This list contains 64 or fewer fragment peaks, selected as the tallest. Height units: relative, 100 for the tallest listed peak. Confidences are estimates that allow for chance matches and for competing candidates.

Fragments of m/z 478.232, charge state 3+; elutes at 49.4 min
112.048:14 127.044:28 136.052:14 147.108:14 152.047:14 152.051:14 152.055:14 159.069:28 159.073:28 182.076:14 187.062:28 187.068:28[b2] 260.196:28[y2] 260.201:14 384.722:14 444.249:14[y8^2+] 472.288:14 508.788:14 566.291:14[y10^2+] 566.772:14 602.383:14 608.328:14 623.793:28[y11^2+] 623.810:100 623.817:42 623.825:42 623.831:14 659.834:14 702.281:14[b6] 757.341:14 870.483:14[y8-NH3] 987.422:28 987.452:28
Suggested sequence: DADDERADIGDLK
Confidence in the match: highly likely
Alternative assignments: -
Chemical formula: C57H93N17O26
Theoretical neutral mass: 1431.6478 Da
Cleavages seen: 5 of 12
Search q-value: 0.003
Taxon: Chlamydomonas reinhardtii
Order not shown by the fragments: D1-A2, D4-E5, A7-D11, L12-K13

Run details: Species: Chlamydomonas reinhardtii. Digestion was done with trypsin. The experiment used TripleTOF 5600 as its mass spectrometer.